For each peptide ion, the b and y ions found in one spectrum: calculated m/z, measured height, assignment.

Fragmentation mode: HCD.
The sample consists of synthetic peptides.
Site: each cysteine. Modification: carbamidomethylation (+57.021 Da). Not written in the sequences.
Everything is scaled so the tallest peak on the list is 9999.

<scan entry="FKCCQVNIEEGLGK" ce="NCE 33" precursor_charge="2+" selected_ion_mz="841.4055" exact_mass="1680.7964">
<moz>204.134 374.240 859.452 632.325 276.171 1406.640 503.282 436.201 958.520 767.871 147.113 1246.610 745.409 317.218 1086.579 823.359 1050.486 724.291 703.824 937.402 1179.529 1365.593 1478.677 469.205 525.747 1535.698 590.268</moz>
<i>9999 7006 6830 5585 5537 5497 4960 4589 4004 3960 3496 3381 2751 2381 2127 2115 1092 1034 990 796 736 724 521 380 337 294 285</i>
<ion>"y2" "y4" "y8" "y6" "b2" "y12" "y5" "b3" "y9" "y13++" "y1" "y11" "y7" "y3" "y10" "b6" "b8" "b5" "y12++" "b7" "b9" "b11" "b12" "b7++" "b8++" "b13" "b9++"</ion>
</scan>

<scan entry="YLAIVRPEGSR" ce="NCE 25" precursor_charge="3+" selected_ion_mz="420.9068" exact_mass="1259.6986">
<moz>492.783 549.325 457.264 277.155 400.722 545.268 348.192 319.172 175.119 351.188 471.774 273.138 262.151 461.276</moz>
<i>9999 1743 1011 605 550 163 150 92 60 56 21 12 7 7</i>
<ion>"y9++" "y10++" "y8++" "b2" "y7++" "y5" "b3" "y3" "y1" "y6++" "b8++" "y5++" "y2" "b4"</ion>
</scan>

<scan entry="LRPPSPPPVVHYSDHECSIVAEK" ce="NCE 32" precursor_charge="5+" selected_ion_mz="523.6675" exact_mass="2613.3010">
<moz>656.316 551.330 656.984 623.965 935.444 935.450 367.245 270.192 147.113 787.849 347.193 837.383 806.408 719.319 324.695 688.667 446.261 276.169 536.758 983.970 886.917 984.973 232.653 558.591 646.377 373.221 1274.568 1437.631 637.788 1072.509</moz>
<i>9999 9545 5571 5151 3852 3852 3693 3127 2644 2322 1949 1564 1537 1487 1463 1442 1324 1167 1137 870 851 636 620 563 375 337 309 304 272 261</i>
<ion>"y17+++" "b5" "b17+++" "y16+++" "y16++" "y8" "b3" "b2" "y1" "y13++" "y3" "y14++" "y7" "y12++" "b6++" "y18+++" "y4" "b5++" "y9++" "y17++" "y15++" "b17++" "b4++" "y14+++" "y6" "b7++" "y11" "y12" "y11++" "y9"</ion>
</scan>

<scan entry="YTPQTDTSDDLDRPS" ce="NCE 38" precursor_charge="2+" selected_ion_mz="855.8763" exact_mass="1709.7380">
<moz>359.204 1221.523 587.315 1005.448 702.342 1120.475 904.401 203.103 817.369 1446.634 474.231 1349.582 265.118 706.304 723.821 803.355 490.230</moz>
<i>9999 8398 7323 5800 5688 3803 3393 3137 2240 1943 1697 1523 1030 722 611 565 68</i>
<ion>"y3" "y11" "y5" "y9" "y6" "y10" "y8" "y2" "y7" "y13" "y4" "y12" "b2" "b6" "y13++" "b14++" "b4"</ion>
</scan>

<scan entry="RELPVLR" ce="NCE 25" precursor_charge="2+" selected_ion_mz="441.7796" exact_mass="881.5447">
<moz>175.119 708.440 595.356 726.451 597.408 484.324 399.235 286.151 248.648 288.203 387.271</moz>
<i>9999 7514 5629 3288 2291 1980 1420 1368 255 243 241</i>
<ion>"y1" "b6" "b5" "y6" "y5" "y4" "b3" "b2" "b4++" "y2" "y3"</ion>
</scan>

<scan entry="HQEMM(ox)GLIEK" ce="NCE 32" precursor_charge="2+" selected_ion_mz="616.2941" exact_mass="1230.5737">
<moz>843.349 266.125 276.155 730.265 147.113 966.463 956.433 1094.522 389.239 365.636 559.345 395.167 1085.475 837.421 526.208 673.243 422.178 337.125 502.324 706.380 547.765</moz>
<i>9999 9096 7006 6938 6869 5439 4536 3703 3684 2824 2302 2066 1919 1487 1310 1236 1039 976 859 799 769</i>
<ion>"b7" "b2" "y2" "b6" "y1" "y8" "b8" "y9" "y3" "b6++" "y5" "b3" "b9" "y7" "b4" "b5" "b7++" "b5++" "y4" "y6" "y9++"</ion>
</scan>

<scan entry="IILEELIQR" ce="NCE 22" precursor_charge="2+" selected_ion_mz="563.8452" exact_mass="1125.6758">
<moz>900.515 227.175 787.431 450.761 658.388 340.259 416.262 529.346 303.178 711.429 598.345 469.302 1013.599 175.119 507.303 824.513 952.571 394.219</moz>
<i>9999 6498 2780 2405 1695 1120 975 799 796 602 592 573 554 529 473 250 151 14</i>
<ion>"y7" "b2" "y6" "y7++" "y5" "b3" "y3" "y4" "y2" "b6" "b5" "b4" "y8" "y1" "y8++" "b7" "b8" "y6++"</ion>
</scan>

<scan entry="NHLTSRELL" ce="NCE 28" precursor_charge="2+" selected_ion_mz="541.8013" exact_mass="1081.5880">
<moz>252.109 831.493 718.409 484.780 365.193 476.254 617.362 419.712 466.241 132.102 530.330 838.417 245.186 951.501 355.191 968.552 709.374 553.273</moz>
<i>9999 9843 8193 4528 2993 2920 1473 1427 407 332 299 272 201 189 125 91 61 40</i>
<ion>"b2" "y7" "y6" "y8++" "b3" "b8++" "y5" "b7++" "b4" "y1" "y4" "b7" "y2" "b8" "b6++" "y8" "b6" "b5"</ion>
</scan>

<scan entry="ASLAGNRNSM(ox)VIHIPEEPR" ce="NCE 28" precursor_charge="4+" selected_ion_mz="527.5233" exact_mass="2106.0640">
<moz>612.640 612.644 650.339 627.310 588.965 272.172 679.350 159.076 314.158 740.394 877.453 662.340 684.346 439.230 569.958 343.198 882.944 401.214 644.991 495.772 719.361 175.119 784.406 514.262 740.888 530.257 370.701 918.457 918.463</moz>
<i>9999 9999 6547 6215 4880 2881 2859 1620 1119 942 850 752 606 460 417 390 232 212 198 185 169 164 153 149 141 137 131 101 101</i>
<ion>"b17+++" "y16+++" "y17+++" "y5" "y15+++" "y2" "y18+++" "b2" "y5++" "y6" "y7" "y11++" "b13++" "y7++" "y14+++" "b4" "y15++" "y3" "b18+++" "y8++" "y12++" "y1" "b8" "b6" "b14++" "y4" "y6++" "b17++" "y16++"</ion>
</scan>

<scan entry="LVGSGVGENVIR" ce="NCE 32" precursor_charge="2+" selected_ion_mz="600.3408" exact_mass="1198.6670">
<moz>987.522 687.378 213.160 175.119 843.468 930.500 786.447 630.357 270.181 501.314 414.235 1086.590 288.203 543.799 494.265 357.213 465.754 422.238 387.271</moz>
<i>9999 5141 3435 2531 2431 1383 1035 749 682 599 487 485 347 342 319 247 200 165 161</i>
<ion>"y10" "y6" "b2" "y1" "y8" "y9" "y7" "y5" "b3" "y4" "b5" "y11" "y2" "y11++" "y10++" "b4" "y9++" "y8++" "y3"</ion>
</scan>

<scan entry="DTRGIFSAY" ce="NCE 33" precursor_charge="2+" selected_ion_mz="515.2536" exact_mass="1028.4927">
<moz>182.081 848.426 777.389 253.118 690.357 543.289 373.183 430.204 340.150 389.198 813.425 424.717 407.216</moz>
<i>9999 4328 3457 2030 1985 1528 347 279 169 158 123 52 29</i>
<ion>"y1" "b8" "b7" "y2" "b6" "b5" "b3" "b4" "y3" "b7++" "y7" "b8++" "y7++"</ion>
</scan>

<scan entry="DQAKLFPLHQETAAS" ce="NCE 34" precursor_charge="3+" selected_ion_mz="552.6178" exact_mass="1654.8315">
<moz>106.050 244.093 177.087 654.341 315.130 704.865 589.819 703.377 556.309 740.383 525.790 913.514 1050.573 443.225 800.430 775.902 478.214 349.172 400.719</moz>
<i>9999 4746 2315 2005 1835 1786 1507 1390 1367 1206 881 568 468 374 302 191 177 162 142</i>
<ion>"y1" "b2" "y2" "b11++" "b3" "b12++" "b10++" "b6" "b5" "b13++" "b9++" "b8" "b9" "b4" "b7" "b14++" "y5" "y4" "b7++"</ion>
</scan>

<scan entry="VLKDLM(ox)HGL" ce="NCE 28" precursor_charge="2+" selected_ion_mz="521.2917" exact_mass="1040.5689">
<moz>829.424 415.215 471.758 701.329 455.744 213.160 132.102 326.182 427.234</moz>
<i>9999 7612 5180 4882 2934 2822 2186 1202 756</i>
<ion>"y7" "y7++" "y8++" "y6" "b8++" "b2" "y1" "y3" "b7++"</ion>
</scan>